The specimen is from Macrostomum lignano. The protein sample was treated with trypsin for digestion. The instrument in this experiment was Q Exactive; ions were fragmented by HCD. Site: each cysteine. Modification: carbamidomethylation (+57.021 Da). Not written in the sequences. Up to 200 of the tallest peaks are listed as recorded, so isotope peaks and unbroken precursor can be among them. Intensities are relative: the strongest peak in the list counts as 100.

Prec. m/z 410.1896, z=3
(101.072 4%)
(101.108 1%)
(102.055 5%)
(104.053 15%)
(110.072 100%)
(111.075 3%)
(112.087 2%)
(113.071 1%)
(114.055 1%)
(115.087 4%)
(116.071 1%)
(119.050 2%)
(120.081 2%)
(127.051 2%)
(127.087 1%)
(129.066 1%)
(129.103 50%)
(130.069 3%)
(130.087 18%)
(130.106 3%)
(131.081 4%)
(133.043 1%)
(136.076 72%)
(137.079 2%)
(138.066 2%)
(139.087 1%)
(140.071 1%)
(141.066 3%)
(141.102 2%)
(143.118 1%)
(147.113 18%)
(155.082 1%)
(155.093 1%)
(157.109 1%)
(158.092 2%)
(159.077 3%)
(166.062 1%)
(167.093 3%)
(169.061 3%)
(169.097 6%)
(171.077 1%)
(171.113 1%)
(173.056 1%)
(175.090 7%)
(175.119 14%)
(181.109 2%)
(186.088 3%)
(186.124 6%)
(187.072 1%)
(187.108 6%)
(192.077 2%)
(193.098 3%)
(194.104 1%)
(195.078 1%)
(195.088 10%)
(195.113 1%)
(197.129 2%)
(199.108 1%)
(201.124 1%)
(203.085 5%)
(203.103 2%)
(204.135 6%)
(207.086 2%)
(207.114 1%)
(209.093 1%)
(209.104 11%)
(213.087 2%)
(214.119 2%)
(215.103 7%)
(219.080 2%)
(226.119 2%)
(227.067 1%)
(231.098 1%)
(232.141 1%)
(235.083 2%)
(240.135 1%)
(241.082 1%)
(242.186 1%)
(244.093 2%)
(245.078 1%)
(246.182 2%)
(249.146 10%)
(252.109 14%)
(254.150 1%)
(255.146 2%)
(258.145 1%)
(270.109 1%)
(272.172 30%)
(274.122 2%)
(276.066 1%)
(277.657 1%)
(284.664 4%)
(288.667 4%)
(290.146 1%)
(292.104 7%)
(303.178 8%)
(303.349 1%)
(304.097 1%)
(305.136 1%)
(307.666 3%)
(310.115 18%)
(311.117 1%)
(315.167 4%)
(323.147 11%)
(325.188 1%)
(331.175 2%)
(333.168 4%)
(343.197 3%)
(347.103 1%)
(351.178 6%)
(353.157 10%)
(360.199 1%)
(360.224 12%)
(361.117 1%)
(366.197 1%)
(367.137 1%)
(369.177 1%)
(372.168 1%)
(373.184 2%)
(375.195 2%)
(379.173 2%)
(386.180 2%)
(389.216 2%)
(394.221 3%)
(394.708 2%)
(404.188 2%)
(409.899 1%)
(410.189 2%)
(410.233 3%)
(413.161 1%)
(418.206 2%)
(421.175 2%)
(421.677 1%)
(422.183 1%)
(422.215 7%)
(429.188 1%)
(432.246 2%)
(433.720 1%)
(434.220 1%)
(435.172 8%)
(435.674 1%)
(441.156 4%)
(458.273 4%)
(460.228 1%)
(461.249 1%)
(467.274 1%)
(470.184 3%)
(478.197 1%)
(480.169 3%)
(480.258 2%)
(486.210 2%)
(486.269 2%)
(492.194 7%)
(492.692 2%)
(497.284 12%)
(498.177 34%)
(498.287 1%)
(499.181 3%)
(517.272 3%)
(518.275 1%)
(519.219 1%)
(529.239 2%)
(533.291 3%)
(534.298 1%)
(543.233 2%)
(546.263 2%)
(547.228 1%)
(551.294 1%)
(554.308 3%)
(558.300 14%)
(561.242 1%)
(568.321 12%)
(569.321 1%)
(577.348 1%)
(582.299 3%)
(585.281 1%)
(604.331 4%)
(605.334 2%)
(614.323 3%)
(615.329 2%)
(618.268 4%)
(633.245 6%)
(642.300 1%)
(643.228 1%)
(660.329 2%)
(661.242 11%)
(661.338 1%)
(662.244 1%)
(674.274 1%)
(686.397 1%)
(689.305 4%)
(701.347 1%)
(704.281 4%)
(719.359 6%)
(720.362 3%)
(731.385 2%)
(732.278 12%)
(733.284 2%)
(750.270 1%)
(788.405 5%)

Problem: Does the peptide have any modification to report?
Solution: None.

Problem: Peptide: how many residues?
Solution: The peptide has 11 residues.

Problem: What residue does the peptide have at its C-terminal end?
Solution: K, that is, lysine.

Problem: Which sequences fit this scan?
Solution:
1) HGDMGYAHNVK - 99%

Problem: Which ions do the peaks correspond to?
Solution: immonium K 101.108 | immonium M 104.053 | immonium H 110.072 | immonium H isotope 111.075 | y1-H2O 129.103 | y1-NH3 130.087 | y1-H2O isotope 130.106 | immonium Y 136.076 | immonium Y isotope 137.079 | y1 147.113 | a2 167.093 | int GD 173.056 | int AH-CO 181.109 | int NV-CO 186.124 | b2 195.088 | int AH 209.104 | int NV 214.119 | y2 246.182 | y4 2+ 249.146 | int HN 252.109 | y5 2+ 284.664 | b3-H2O 292.104 | int GDM 304.097 | b3 310.115 | b3 isotope 311.117 | int AHN 323.147 | y3-NH3 343.197 | int HNV 351.178 | y3 360.224 | int GDMG 361.117 | y6 2+ 366.197 | int YAH 372.168 | y7 2+ 394.708 | prec-H2O 3+ 404.188 | prec 3+ 410.189 | a4 413.161 | int AHNV 422.215 | int GYAH 429.188 | b8 2+ 435.172 | b8 2+ isotope 435.674 | b4 441.156 | y8 2+ 460.228 | a5 470.184 | b5-H2O 480.169 | y4-NH3 480.258 | int YAHN 486.210 | b9 2+ 492.194 | b9 2+ isotope 492.692 | y4 497.284 | b5 498.177 | y4 isotope 498.287 | b5 isotope 499.181 | y5-NH3 551.294 | y5 568.321 | y5 isotope 569.321 | a6 633.245 | b6-H2O 643.228 | b6 661.242 | b6 isotope 662.244 | a7 704.281 | y6 731.385 | b7 732.278 | b7 isotope 733.284 | y7 788.405
Probably mixed in: RDTIKPQVDR [z=3] - y1 175.119 | y2 290.146 | b3 373.184 | y3 389.216 | b4 486.269 | y4 517.272 | y5 614.323